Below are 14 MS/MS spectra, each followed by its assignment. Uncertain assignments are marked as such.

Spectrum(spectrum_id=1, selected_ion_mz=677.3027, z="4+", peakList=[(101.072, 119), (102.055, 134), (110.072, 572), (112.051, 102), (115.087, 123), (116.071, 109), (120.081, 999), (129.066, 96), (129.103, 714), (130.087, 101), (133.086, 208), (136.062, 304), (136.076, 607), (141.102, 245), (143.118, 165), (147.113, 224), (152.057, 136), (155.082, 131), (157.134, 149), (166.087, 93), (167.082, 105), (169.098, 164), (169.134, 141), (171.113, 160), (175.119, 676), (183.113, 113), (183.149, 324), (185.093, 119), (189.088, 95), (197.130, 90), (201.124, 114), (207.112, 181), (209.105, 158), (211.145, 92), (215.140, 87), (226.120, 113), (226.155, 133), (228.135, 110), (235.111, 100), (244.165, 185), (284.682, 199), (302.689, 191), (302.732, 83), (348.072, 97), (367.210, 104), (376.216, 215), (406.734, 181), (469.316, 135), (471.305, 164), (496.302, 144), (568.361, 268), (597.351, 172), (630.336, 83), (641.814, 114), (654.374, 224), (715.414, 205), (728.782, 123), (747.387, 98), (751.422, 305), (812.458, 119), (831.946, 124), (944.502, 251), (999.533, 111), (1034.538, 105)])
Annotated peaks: y1+ = 175.119, immonium Y = 136.076, immonium H = 110.072, y7+ = 751.422, y6+ = 654.374, y7++ = 376.216, y5+ = 597.351, y4+ = 496.302, b13-H2O++ = 728.782, immonium Q = 101.072, y7-H2O++ = 367.210, b2+ = 189.088
ID: TSSTHNMVHQS[Phospho]PSYTTNPGTALHR selected as M+2
Assignment confidence: 30%
Alternatives: TSSTHN[Deamidated]MVHQS[Phospho]PSYTTNPGTALHR selected as M+1 (15%); TSSTHNMVHQS[Phospho]PSYTTN[Deamidated]PGTALHR selected as M+1 (10%); TSSTHNMVHQSPSY[Phospho]TTNPGTALHR selected as M+2 (5%)
Measured neutral mass: 2705.182 Da (M+2 peak)

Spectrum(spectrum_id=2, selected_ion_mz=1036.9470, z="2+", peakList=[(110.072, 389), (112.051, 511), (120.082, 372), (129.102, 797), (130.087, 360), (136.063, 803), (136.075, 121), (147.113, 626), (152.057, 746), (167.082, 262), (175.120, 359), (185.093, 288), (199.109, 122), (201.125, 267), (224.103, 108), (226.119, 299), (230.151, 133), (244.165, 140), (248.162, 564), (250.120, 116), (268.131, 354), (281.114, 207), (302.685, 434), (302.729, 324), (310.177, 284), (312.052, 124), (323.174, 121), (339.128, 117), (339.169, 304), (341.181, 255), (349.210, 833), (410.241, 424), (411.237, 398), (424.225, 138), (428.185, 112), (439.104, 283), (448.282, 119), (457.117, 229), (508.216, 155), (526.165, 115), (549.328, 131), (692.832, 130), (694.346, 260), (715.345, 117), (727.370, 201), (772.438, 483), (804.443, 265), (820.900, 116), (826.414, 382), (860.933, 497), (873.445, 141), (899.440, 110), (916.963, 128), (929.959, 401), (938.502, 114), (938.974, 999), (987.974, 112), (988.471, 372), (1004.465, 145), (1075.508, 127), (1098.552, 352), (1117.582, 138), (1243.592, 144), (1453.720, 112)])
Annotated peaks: y1-H2O+ = 129.102, y1+ = 147.113, y1-NH3+ = 130.087, y2+ = 310.177, y9+ = 1004.465, y12+ = 1243.592, y10+ = 1075.508, immonium Y = 136.075, b5+ = 526.165, b5-H3PO4+ = 428.185, y8-H2O+ = 899.440
ID: ATT[Phospho]N[Deamidated]GTTTPAASTNGAYTYK selected as M+1
Assignment confidence: 60%
Measured neutral mass: 2071.879 Da (M+1 peak)

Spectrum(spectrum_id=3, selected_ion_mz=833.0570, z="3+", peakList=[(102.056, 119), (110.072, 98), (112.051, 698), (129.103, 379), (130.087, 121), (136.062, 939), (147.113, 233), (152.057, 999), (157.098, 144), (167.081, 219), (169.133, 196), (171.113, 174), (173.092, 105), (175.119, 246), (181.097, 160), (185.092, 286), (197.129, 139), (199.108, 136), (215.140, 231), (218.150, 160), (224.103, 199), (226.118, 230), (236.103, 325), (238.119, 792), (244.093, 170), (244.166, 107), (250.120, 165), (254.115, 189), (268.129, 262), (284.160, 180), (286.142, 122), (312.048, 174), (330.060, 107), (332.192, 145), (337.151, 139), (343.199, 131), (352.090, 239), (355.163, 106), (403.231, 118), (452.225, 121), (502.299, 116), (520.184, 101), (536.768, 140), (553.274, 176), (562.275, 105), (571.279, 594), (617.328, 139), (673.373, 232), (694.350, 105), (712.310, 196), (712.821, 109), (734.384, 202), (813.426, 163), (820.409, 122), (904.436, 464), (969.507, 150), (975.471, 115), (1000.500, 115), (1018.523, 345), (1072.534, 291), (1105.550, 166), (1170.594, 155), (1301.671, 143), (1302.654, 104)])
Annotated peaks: no assignments
ID: unassigned
Measured neutral mass: 2496.149 Da

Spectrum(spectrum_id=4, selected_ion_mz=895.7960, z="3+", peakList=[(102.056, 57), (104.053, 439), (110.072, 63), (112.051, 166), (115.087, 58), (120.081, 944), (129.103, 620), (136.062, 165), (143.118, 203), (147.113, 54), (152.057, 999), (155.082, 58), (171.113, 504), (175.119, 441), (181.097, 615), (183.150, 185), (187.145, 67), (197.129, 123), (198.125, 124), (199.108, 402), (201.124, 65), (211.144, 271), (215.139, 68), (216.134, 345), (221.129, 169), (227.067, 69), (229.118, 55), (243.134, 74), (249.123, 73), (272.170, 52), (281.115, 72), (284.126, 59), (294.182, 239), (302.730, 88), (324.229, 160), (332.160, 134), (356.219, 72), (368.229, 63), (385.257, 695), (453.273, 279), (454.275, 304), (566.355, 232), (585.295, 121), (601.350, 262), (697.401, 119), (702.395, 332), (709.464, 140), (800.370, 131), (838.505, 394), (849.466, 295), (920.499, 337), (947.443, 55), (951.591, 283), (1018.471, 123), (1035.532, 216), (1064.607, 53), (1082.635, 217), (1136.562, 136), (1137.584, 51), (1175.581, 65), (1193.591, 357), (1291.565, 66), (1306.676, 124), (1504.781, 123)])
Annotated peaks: immonium F = 120.081, y3+ = 385.257, internal PT-H2O = 181.097, b2+ = 171.113, y1+ = 175.119, immonium M = 104.053, internal PT = 199.108, b8+ = 838.505, y11-H3PO4+ = 1193.591, internal SK = 216.134, y8-H3PO4+ = 920.499, y6-H3PO4+ = 702.395, y4-H3PO4+ = 454.275, y7-H3PO4+ = 849.466, b9+ = 951.591, internal PLLE = 453.273, internal PL = 211.144, y5-H3PO4+ = 601.350, internal PLLEL = 566.355, b10+ = 1082.635, y9-H3PO4+ = 1035.532, a2+ = 143.118, internal PL-CO = 183.150, internal FT-CO = 221.129, internal PLL = 324.229, b7+ = 709.464, y10-H3PO4+ = 1136.562, y6+ = 800.370, internal SK-H2O = 198.125, y12-H3PO4+ = 1306.676, y8+ = 1018.471, y14-H3PO4+ = 1504.781, internal TL-H2O = 197.129, b13++ = 697.401, internal LE = 243.134, internal FT = 249.123, internal LLE = 356.219, internal TL = 215.139, internal TL-CO = 187.145, y11+ = 1291.565, internal LS = 201.124, b4-H2O+ = 368.229, immonium E = 102.056, y7+ = 947.443, b10-H2O+ = 1064.607
ID: GLSKPLLELMPTLGTDAFTFS[Phospho]PIR selected as M+1
Assignment confidence: 99%
Formula: C120H195N28O37PS; Bonds covered: 11 of 23; Protein's organism: Neurospora crassa; Measured neutral mass: 2684.366 Da (M+1 peak)

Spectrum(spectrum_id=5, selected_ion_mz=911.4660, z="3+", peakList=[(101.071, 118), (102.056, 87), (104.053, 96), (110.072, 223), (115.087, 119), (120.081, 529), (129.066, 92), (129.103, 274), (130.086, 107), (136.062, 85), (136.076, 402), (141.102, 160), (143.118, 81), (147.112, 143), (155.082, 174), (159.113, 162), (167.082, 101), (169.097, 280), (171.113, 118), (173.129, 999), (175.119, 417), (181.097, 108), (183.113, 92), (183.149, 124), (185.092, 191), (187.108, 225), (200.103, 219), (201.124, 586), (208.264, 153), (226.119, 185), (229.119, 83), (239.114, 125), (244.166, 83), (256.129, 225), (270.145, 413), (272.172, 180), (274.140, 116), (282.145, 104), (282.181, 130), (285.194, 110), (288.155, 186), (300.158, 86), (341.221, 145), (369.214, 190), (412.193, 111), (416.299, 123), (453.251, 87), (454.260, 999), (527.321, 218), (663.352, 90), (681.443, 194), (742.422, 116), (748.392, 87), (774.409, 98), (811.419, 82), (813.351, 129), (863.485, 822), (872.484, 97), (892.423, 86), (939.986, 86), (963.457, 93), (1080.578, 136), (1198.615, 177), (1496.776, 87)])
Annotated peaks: a2+ = 173.129, b2+ = 201.124, b3-H2O+ = 270.145, y1-H2O+ = 129.103, internal SPA = 256.129, b4-H2O+ = 369.214, b3+ = 288.155, y12+ = 1198.615, y1+ = 147.112, y23-H3PO4++ = 1080.578, internal PAL = 282.181, y3+ = 416.299, internal SVS = 274.140, y7+ = 742.422, y1-NH3+ = 130.086, b2-H2O+ = 183.113, y15++ = 748.392, y20-H3PO4++ = 939.986, y17-H3PO4++ = 811.419
ID: SISVSPALSGLGS[Phospho]PSLGPTSNGPGDRLK selected as M+1
Assignment confidence: 85%
Formula: C113H192N33O43P; Bonds covered: 7 of 27; Protein's organism: Neurospora crassa; Measured neutral mass: 2731.376 Da (M+1 peak)

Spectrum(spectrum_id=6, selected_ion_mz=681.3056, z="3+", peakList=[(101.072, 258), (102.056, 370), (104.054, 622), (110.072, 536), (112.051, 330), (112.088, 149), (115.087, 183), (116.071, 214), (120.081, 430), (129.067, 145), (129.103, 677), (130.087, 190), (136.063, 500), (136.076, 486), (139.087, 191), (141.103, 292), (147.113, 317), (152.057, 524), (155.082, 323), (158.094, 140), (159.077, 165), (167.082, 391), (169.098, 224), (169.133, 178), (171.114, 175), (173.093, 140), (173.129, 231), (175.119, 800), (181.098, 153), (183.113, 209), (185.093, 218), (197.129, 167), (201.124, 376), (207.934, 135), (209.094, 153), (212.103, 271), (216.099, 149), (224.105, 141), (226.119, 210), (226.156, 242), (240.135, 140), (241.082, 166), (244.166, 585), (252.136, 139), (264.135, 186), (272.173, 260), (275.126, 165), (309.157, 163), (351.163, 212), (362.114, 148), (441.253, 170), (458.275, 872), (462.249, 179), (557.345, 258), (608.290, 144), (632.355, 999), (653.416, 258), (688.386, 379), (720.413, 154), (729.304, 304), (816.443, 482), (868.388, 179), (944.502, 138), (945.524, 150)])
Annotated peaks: y4+ = 458.275, y1+ = 175.119, immonium M = 104.054, immonium Y = 136.076, y8+ = 816.443, y6+ = 688.386, b2-H2O+ = 155.082, y5+ = 557.345, immonium Q = 101.072, b9-H3PO4+ = 868.388, y4-NH3+ = 441.253, immonium R-NH3 = 112.088, internal PPS[Phospho] = 362.114, y1-NH3+ = 158.094, b2+ = 173.093, b3-H2O+ = 252.136, y9+ = 944.502
ID: ATPPPS[Phospho]YDGMQGAMVPVSR selected as M+1
Assignment confidence: 45%
Alternatives: AT[Phospho]PPPSYDGMQGAMVPVSR selected as M+1 (35%); ATPPPSY[Phospho]DGMQGAMVPVSR selected as M+1 (5%)
Same sequence; the site is what is uncertain.
Protein's organism: Neurospora crassa; Measured neutral mass: 2040.895 Da (M+1 peak)

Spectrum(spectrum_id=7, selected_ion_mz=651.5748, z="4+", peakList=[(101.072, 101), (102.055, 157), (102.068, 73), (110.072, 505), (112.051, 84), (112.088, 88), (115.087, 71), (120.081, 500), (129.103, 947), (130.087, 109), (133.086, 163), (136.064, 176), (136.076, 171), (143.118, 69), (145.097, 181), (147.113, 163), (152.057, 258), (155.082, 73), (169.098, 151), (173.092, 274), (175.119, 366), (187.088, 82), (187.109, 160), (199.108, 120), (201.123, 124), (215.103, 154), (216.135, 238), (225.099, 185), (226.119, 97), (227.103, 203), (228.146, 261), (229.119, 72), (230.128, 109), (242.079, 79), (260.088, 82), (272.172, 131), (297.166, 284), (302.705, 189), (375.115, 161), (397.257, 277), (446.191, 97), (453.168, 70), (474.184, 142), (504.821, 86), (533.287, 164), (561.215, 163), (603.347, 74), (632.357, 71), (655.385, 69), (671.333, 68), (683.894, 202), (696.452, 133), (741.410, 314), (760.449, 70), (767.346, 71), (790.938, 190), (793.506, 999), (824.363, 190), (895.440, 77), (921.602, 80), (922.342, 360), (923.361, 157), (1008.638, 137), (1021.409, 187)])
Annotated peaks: y7+ = 793.506, y1+ = 175.119, b9+ = 922.342, y14++ = 741.410, b3-H3PO4+ = 297.166, y7++ = 397.257, b2+ = 228.146, internal SK = 216.135, y13++ = 683.894, y15++ = 790.938, b9-H3PO4+ = 824.363, b10+ = 1021.409, b5-H2O+ = 561.215, internal DGSD = 375.115, internal VS = 187.109, internal VD = 215.103, internal PA = 169.098, b4-H2O+ = 474.184, y9+ = 1008.638, y6+ = 696.452, y2+ = 272.172, immonium R-NH3 = 112.088, y9++ = 504.821, internal DGS = 260.088, y8+ = 921.602, internal DGS-H2O = 242.079, b8-H3PO4+ = 767.346, y12++ = 655.385
ID: RAS[Phospho]PSGNDGVVDGSDVSKPPAKKPR selected as M+2
Assignment confidence: 95%
Formula: C105H178N35O40P; Bonds covered: 12 of 24; Protein's organism: Neurospora crassa; Measured neutral mass: 2602.270 Da (M+2 peak)

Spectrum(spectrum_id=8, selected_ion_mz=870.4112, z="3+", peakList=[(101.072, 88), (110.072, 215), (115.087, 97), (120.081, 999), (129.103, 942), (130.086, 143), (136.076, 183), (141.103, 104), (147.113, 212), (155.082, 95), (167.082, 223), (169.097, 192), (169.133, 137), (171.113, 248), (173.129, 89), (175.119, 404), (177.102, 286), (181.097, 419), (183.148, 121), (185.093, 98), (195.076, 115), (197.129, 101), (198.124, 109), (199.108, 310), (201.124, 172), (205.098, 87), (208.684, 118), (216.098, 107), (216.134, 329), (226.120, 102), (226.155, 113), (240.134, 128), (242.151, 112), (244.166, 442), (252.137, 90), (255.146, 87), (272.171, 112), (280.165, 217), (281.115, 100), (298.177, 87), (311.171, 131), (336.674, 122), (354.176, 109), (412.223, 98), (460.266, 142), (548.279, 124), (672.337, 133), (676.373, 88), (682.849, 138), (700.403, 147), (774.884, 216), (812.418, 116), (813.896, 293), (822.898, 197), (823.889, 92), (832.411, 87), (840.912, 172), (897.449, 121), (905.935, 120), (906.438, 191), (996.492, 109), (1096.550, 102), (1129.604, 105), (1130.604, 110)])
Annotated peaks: immonium F = 120.081, y1-H2O+ = 129.103, y2+ = 244.166, b2+ = 216.134, b2-NH3+ = 199.108, y15-H2O++ = 813.896, y1+ = 147.113, y15++ = 822.898, y17-H3PO4++ isotope = 906.438, b8+ = 700.403, y1-NH3+ = 130.086, y17-H3PO4++ = 905.935, y2-H2O+ = 226.155, internal GAL = 242.151, b2-H2O+ = 198.124, y5+ = 676.373
ID: SKTAAGALPS[Phospho]PPAESGSEVDRFEPK selected as M+1
Assignment confidence: 70%
Alternatives: SKTAAGALPSPPAES[Phospho]GSEVDRFEPK selected as M+1 (10%); SKTAAGALPSPPAESGS[Phospho]EVDRFEPK selected as M+1 (10%)
Same sequence; the site is what is uncertain.
Protein's organism: Neurospora crassa; Measured neutral mass: 2608.212 Da (M+1 peak)

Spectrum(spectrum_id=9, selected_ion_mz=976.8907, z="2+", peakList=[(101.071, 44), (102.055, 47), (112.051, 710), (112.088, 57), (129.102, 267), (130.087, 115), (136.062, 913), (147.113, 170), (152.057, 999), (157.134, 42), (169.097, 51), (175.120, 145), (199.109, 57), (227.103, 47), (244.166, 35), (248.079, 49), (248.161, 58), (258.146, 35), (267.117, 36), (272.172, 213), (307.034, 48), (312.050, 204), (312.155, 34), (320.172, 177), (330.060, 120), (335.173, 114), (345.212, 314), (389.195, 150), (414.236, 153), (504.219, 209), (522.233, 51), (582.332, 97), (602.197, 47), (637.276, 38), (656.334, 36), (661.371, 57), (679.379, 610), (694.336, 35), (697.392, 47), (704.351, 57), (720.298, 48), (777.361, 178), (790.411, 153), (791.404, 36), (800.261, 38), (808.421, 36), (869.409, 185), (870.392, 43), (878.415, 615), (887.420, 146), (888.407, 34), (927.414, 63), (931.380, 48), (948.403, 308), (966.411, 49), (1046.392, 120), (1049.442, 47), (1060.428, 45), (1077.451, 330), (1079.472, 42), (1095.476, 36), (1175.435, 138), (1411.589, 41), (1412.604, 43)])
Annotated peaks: y7-H3PO4+ = 679.379, b9-H3PO4+ = 1077.451, y3+ = 345.212, b8-H3PO4+ = 948.403, y1-H2O+ = 129.102, b4-H3PO4+ = 504.219, y7+ = 777.361, b2+ = 320.172, y1+ = 147.113, y4-H3PO4+ = 414.236, b3-H3PO4+ = 389.195, b9+ = 1175.435, b8+ = 1046.392, y1-NH3+ = 130.087, y6-H3PO4+ = 582.332, parent-H3PO4++ = 927.414, y2+ = 248.161, immonium R-NH3 = 112.088, b6-H3PO4+ = 720.298, b4+ = 602.197, immonium E = 102.055, b6-H2O+ = 800.261, y8-H3PO4+ = 808.421
ID: RYS[Phospho]DSEIDEPPAS[Phospho]PTK selected as M+1
Assignment confidence: 90%
Alternatives: RYSDS[Phospho]EIDEPPAS[Phospho]PTK selected as M+1 (5%)
Same sequence; the site is what is uncertain.
Formula: C76H120N20O36P2; Bonds covered: 7 of 15; Protein's organism: Neurospora crassa; Measured neutral mass: 1951.767 Da (M+1 peak)

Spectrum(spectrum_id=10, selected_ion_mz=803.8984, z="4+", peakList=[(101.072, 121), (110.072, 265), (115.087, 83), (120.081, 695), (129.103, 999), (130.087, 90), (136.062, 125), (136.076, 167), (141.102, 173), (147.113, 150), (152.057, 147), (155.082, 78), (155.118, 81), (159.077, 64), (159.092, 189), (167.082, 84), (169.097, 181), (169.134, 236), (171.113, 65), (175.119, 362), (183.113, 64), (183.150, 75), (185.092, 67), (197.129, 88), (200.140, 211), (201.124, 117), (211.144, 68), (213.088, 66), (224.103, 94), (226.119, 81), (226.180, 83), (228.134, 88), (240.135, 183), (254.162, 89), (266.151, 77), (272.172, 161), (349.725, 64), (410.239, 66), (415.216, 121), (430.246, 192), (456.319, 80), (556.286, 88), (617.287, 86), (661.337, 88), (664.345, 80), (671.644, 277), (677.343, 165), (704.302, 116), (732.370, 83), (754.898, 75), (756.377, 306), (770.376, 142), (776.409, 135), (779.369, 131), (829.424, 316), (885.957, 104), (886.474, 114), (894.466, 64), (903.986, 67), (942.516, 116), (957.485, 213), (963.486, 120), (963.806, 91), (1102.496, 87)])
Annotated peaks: y1-H2O+ = 129.103, y8+ = 829.424, immonium H = 110.072, y10+ = 957.485, y3+ = 430.246, immonium W = 159.092, b2-H2O+ = 240.135, y1+ = 147.113, y8++ = 415.216, y1-NH3+ = 130.087, y6+ = 661.337, internal VGA = 228.134, y5-H2O+ = 556.286, y7+ = 732.370, internal GAP = 226.119
ID: EKAAAAAHIGLPATSTWGTGS[Phospho]PVGAPASGSPWK selected as M+1
Assignment confidence: 35%
Alternatives: EKAAAAAHIGLPATS[Phospho]TWGTGSPVGAPASGSPWK selected as M+1 (10%); EKAAAAAHIGLPATST[Phospho]WGTGSPVGAPASGSPWK selected as M+1 (5%); EKAAAAAHIGLPAT[Phospho]STWGTGSPVGAPASGSPWK selected as M+1 (5%)
Same sequence; the site is what is uncertain.
Measured neutral mass: 3211.564 Da (M+1 peak)

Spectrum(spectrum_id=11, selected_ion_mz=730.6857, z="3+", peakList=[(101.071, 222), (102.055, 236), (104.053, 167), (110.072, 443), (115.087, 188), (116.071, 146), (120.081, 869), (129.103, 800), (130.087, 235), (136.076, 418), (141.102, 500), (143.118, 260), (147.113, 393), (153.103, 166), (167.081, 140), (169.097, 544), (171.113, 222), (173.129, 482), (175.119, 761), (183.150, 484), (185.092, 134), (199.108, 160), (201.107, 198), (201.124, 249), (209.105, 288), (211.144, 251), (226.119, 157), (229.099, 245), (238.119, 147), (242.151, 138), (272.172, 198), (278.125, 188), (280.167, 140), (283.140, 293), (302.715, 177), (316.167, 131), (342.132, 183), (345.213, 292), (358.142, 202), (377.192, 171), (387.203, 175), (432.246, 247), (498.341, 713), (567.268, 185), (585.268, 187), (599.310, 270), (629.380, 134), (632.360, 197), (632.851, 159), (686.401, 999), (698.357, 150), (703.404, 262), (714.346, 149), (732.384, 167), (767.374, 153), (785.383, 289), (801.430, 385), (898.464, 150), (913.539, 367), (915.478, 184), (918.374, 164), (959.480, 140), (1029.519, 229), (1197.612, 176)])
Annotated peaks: y1-H2O+ = 129.103, immonium H = 110.072, y1+ = 147.113, y9+ = 913.539, y3+ = 345.213, b2+ = 209.105, y7+ = 703.404, y4+ = 432.246, immonium E = 102.055, y1-NH3+ = 130.087, immonium Q = 101.071, b3-H3PO4+ = 278.125, b4-H3PO4+ = 377.192, immonium M = 104.053, b8+ = 918.374, y17-NH3++ = 898.464, y2-NH3++ = 116.071
ID: AHS[Phospho]VQLSDPMEPLSLASPTK selected as M+2
Assignment confidence: 65%
Alternatives: AHSVQLS[Phospho]DPMEPLSLASPTK selected as M+2 (25%)
Same sequence; the site is what is uncertain.
Protein's organism: Neurospora crassa; Measured neutral mass: 2189.035 Da (M+2 peak)

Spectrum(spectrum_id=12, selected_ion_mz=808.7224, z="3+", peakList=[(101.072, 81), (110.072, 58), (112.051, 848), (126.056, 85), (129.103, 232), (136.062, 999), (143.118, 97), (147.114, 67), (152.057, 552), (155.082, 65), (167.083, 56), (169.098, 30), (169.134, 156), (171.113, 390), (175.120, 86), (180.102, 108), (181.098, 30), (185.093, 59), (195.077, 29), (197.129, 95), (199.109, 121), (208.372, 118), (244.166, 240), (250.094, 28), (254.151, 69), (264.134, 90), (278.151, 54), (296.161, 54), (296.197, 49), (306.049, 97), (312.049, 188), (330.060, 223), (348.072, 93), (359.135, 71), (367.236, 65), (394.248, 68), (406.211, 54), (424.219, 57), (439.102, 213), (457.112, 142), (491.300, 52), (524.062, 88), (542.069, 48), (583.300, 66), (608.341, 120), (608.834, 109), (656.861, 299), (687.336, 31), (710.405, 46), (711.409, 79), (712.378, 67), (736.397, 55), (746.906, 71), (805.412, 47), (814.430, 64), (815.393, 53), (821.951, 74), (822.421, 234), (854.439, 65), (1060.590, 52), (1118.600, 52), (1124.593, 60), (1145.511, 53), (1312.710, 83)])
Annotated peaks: a2+ = 171.113, y13++ = 656.861, y8+ = 822.421, b2+ = 199.109, y12++ = 608.341, y1+ = 175.120, y13+ = 1312.710, y15-H3PO4++ = 746.906, internal PPAK = 394.248, internal PVVA = 367.236, immonium H = 110.072, b3+ = 296.161, b3-H2O+ = 278.151, internal PPPAK = 491.300, y11+ = 1118.600, internal PVV = 296.197, b2-H2O+ = 181.098
ID: TPPVVAST[Phospho]PT[Phospho]PPPAKPTAPSHGR selected as M+1
Assignment confidence: 55%
Alternatives: TPPVVAS[Phospho]TPT[Phospho]PPPAKPTAPSHGR selected as M+1 (25%)
Same sequence; the site is what is uncertain.
Protein's organism: Neurospora crassa; Measured neutral mass: 2423.145 Da (M+1 peak)

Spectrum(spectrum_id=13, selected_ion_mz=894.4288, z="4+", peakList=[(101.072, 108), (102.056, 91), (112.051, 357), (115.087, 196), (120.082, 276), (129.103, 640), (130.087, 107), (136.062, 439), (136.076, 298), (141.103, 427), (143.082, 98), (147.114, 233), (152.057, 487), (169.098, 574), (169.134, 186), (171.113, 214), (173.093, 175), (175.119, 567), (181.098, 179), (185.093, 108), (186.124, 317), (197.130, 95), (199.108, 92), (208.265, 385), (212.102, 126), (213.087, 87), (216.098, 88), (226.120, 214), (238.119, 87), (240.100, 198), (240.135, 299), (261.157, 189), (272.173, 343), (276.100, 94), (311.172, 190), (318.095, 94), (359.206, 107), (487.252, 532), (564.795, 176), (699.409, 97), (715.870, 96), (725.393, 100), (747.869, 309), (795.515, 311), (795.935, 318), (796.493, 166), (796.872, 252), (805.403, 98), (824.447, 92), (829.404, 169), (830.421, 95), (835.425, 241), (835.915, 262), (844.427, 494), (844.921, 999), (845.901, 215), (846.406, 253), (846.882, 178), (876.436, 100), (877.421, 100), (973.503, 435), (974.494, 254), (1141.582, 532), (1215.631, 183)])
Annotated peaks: y1-H2O+ = 129.103, y12+ = 1141.582, y10++ = 487.252, y10+ = 973.503, y20-NH3++ = 974.494, y1+ = 147.114, immonium Q = 101.072, y1-NH3+ = 130.087, y9+ = 876.436, y8+ = 805.403, b3+ = 318.095, immonium E = 102.056
ID: SDDSTTNAPAAAAAS[Phospho]PTPAAEKEVVPAPATTQAGEAK selected as M+1
Assignment confidence: 15%
Alternatives: SDDS[Phospho]TTNAPAAAAASPTPAAEKEVVPAPATTQAGEAK selected as M+1 (15%); SDDSTTNAPAAAAASPT[Phospho]PAAEKEVVPAPATTQAGEAK selected as M+1 (10%); SDDST[Phospho]TNAPAAAAASPTPAAEKEVVPAPATTQAGEAK selected as M+1 (5%)
Same sequence; the site is what is uncertain.
Measured neutral mass: 3573.686 Da (M+1 peak)

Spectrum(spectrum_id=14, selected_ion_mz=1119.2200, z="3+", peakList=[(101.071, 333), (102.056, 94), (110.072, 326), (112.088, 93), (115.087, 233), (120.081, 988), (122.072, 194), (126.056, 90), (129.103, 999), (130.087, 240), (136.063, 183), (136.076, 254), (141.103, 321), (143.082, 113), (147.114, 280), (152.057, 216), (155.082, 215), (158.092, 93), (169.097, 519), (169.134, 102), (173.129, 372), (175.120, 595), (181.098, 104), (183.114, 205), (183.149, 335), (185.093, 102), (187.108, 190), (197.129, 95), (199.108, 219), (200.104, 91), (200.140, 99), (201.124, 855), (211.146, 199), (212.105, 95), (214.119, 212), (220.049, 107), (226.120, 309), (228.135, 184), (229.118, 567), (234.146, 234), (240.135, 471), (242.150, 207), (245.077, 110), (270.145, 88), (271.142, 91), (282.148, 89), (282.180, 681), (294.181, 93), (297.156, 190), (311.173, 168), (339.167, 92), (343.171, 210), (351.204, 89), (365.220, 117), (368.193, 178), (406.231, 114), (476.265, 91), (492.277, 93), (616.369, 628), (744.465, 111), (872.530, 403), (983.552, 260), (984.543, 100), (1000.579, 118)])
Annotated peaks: y1-H2O+ = 129.103, b2+ = 201.124, b3-H2O+ = 282.180, y6+ = 616.369, y9+ = 872.530, a2+ = 173.129, immonium Q = 101.071, y1+ = 147.114, y10-NH3+ = 983.552, y1-NH3+ = 130.087, y2+ = 234.146, b2-H2O+ = 183.114, y10+ = 1000.579, y4+ = 406.231, y7+ = 744.465, immonium E = 102.056, y10-NH3++ = 492.277, immonium R-NH3 = 112.088
ID: LSVVS[Phospho]LSDDDRLMDELQSATVQGAKPITASK selected as M+1
Assignment confidence: 45%
Alternatives: LSVVSLS[Phospho]DDDRLMDELQSATVQGAKPITASK selected as M+1 (20%); LSVVSLSDDDRLMDELQS[Phospho]ATVQGAKPITASK selected as M+1 (10%); LS[Phospho]VVSLSDDDRLMDELQSATVQGAKPITASK selected as M+1 (5%)
Same sequence; the site is what is uncertain.
Protein's organism: Neurospora crassa; Measured neutral mass: 3354.638 Da (M+1 peak)

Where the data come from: Organism: Neurospora crassa. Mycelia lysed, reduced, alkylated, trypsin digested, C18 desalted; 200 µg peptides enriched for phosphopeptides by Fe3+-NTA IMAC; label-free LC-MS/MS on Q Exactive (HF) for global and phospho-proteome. Protease: trypsin.